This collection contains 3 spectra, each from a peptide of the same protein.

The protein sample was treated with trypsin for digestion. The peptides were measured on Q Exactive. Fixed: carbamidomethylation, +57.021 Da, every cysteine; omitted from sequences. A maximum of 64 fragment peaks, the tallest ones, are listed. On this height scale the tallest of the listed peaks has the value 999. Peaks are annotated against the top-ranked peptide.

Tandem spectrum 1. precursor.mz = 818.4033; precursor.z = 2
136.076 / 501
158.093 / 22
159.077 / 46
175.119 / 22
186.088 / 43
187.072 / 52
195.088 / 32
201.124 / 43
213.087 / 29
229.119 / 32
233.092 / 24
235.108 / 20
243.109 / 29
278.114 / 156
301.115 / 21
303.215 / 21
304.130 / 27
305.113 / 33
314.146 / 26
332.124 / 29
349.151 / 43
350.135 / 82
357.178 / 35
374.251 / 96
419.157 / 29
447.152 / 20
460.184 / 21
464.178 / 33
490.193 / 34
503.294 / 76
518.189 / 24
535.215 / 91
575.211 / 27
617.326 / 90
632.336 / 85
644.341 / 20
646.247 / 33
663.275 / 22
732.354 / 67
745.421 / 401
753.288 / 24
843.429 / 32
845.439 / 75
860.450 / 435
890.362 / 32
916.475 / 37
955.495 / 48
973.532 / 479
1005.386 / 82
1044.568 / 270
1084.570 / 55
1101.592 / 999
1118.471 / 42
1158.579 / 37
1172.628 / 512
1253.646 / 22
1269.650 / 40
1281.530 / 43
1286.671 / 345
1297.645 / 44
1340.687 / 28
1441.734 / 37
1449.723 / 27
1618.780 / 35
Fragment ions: y2 +RK (303.215) | y3 +A (374.251) | y4 +E (503.294) | y5 +E (632.336) | y6 +L (745.421) | y7 +D (860.450) | y8 +I (973.532) | y9 +A (1044.568) | y10 +G (1101.592) | y11 +A (1172.628) | y12 +N (1286.671) | y13 +Y (1449.723) | b2 +DA (187.072) | b3 +Y (350.135) | b4 +N (464.178) | b5 +A (535.215) | b7 +GA (663.275) | y7-17 (843.429) | y10-17 (1084.570) | y12-17 (1269.650) | b3-18 (332.124) | b4-17 (447.152) | b5-17 (518.189) | b6-17 (575.211) | b7-17 (646.247) | a2 (159.077) | NA-28 internal (158.093) | NA internal (186.088) | ID-28 internal (201.124) | ID internal (229.119) | AY internal (235.108) | NAG internal (243.109) | YN internal (278.114) | NAGA internal (314.146) | AYN internal (349.151) | GAID internal (357.178) | imm Y (136.076)
ID: DAYNAGAIDLEEARK
Certainty: 99%

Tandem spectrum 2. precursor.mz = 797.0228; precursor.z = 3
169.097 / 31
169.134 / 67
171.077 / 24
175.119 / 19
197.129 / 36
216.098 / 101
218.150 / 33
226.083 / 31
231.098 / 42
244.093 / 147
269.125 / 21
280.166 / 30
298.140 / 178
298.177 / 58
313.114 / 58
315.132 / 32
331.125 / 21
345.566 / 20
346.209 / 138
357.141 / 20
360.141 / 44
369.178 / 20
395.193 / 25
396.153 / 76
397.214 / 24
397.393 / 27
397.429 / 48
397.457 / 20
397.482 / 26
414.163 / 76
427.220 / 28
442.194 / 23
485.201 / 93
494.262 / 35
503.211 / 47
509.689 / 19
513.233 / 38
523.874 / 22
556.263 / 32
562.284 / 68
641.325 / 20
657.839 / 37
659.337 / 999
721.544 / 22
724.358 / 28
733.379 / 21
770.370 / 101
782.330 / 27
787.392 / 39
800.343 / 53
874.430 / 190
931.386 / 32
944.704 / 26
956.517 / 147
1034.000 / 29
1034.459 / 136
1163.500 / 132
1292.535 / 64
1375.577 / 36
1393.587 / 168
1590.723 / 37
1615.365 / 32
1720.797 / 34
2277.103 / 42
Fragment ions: y2 +AK (218.150) | y4 +GA (346.209) | y6 +SE (562.284) | y7 +P (659.337) | y8 +Q (787.392) | y9 +S (874.430) | y10 +C (1034.459) | y11 +E (1163.500) | y12 +E (1292.535) | y13 +T (1393.587) | b2 +NE (244.093) | b3 +S (331.125) | b5 +TA (503.211) | b8 +PAE (800.343) | y7-18 (641.325) | y8-17 (770.370) | y13-18 (1375.577) | b2-18 (226.083) | b3-18 (313.114) | b4-18 (414.163) | b5-18 (485.201) | b8-18 (782.330) | a2 (216.098) | AP internal (169.097) | PV-28 internal (169.134) | PV internal (197.129) | TE internal (231.098) | PVT-18 internal (280.166) | PAE internal (298.140) | PVT internal (298.177) | TEE internal (360.141) | APAE internal (369.178) | PAEP internal (395.193) | EPVT internal (427.220) | QPSE internal (442.194) | PAEPV internal (494.262) | PSEGAA internal (513.233) | PVTEE internal (556.263)
ID: NESTAPAEPVTEECSQPSEGAAK
Certainty: 99%

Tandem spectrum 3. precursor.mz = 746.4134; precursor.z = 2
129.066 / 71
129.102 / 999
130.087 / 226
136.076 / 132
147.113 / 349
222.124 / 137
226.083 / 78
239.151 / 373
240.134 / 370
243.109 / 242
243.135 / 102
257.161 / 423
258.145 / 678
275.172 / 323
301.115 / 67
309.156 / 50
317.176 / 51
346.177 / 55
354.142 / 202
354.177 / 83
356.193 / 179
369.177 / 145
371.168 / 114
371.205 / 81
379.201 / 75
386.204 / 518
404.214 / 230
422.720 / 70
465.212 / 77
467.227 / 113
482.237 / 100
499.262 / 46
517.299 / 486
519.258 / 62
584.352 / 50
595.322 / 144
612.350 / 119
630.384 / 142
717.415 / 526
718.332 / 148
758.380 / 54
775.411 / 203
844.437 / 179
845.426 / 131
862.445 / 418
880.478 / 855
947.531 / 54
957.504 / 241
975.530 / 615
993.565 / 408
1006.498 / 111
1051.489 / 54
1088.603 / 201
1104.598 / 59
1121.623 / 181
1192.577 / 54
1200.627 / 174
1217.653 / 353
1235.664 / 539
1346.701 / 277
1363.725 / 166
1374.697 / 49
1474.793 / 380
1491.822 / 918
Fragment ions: y1 +K (147.113) | y2 +Q (275.172) | y3 +E (404.214) | y4 +L (517.299) | y5 +I (630.384) | y6 +S (717.415) | y7 +Y (880.478) | y8 +L (993.565) | y9 +Q (1121.623) | y10 +N (1235.664) | y11 +Q (1363.725) | b2 +KQ (257.161) | b3 +N (371.205) | b4 +Q (499.262) | b5 +L (612.350) | b6 +Y (775.411) | b7 +S (862.445) | b8 +I (975.530) | b9 +L (1088.603) | b10 +E (1217.653) | y1-18 (129.102) | y1-17 (130.087) | y2-17 (258.145) | y3-18 (386.204) | y9-17 (1104.598) | y11-17 (1346.701) | b2-18 (239.151) | b2-17 (240.134) | b3-17 (354.177) | b4-17 (482.237) | b5-17 (595.322) | b6-17 (758.380) | b6-18^2 (379.201) | b7-18 (844.437) | b7-18^2 (422.720) | b10-17 (1200.627) | a5 (584.352) | a8 (947.531) | prec (1491.822) | QN internal (243.109) | LE internal (243.135) | NQL internal (356.193) | QNQ internal (371.168) | NQLY internal (519.258) | imm Y (136.076)
ID: KQNQLYSILEQK
Certainty: 99%

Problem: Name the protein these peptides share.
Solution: DUF1858 domain-containing protein (FUT82_08660, A0A0B7GPE6, Treponema phagedenis).

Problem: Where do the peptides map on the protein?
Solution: DAYNAGAIDLEEARK (24-38), KQNQLYSILEQK (143-154), NESTAPAEPVTEECSQPSEGAAK (415-437).

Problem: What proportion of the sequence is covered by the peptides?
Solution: They account for 50 of the protein's 510 residues (10%).